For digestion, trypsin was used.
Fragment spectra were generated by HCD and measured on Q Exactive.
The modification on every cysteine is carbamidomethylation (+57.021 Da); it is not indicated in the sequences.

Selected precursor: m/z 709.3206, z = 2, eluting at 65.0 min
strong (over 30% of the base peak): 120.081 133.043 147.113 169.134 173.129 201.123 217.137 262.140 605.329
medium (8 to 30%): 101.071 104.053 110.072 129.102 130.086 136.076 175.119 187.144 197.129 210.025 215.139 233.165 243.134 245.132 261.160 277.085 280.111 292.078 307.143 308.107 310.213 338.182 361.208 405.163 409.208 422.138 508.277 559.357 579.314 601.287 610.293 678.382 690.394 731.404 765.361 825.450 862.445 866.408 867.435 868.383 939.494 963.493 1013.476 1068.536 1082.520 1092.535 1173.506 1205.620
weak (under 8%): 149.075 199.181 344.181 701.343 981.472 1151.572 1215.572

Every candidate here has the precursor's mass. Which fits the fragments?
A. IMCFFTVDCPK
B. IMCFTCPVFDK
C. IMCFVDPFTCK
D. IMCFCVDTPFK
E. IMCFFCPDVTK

Select B (IMCFTCPVFDK).

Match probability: 99%
Fragment matches:
ion	m/z
a2	217.14
imm(F)	120.08
y2	262.14
y1	147.11
imm(C(cam))	133.04
y5	605.33
y1-H2O	129.10
y7	866.41
y9	1173.51
y8	1013.48
y3	409.21
b2	245.13
y4	508.28
y1-NH3	130.09
y6	765.36
imm(M)	104.05
b3	405.16